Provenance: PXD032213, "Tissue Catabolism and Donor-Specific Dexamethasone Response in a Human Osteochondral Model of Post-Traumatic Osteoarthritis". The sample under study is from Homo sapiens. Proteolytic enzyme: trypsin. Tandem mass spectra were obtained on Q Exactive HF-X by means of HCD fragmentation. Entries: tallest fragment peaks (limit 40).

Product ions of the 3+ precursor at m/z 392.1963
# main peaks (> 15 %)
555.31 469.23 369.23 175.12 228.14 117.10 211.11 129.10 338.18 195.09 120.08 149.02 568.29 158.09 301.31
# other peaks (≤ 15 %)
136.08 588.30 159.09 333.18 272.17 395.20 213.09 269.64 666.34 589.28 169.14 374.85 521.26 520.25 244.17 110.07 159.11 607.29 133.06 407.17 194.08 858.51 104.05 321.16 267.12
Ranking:
1) GHPDLSVMYR (prob. 99%)
Mods: none
Formula: C51H79N15O15S
Monoisotopic mass: 1173.5601 Da
Precursor mass error: +5.9 ppm
Explained intensity: 33%
Bond coverage: 7 of 9
Source protein: Follistatin-related protein 3 (FSTL3, O95633)
Measured neutral mass: 1173.567 Da
Order taken from the database: G1-H2, P3-D4
Identified fragments: 104.05 = imm M, 110.07 = imm H, 136.08 = imm Y, 158.09 = y1-NH3, 175.12 = y1, 195.09 = b2, 321.16 = y2-NH3, 338.18 = y2, 407.17 = b4, 469.23 = y3, 520.25 = b5, 568.29 = y4, 589.28 = b6-H2O, 607.29 = b6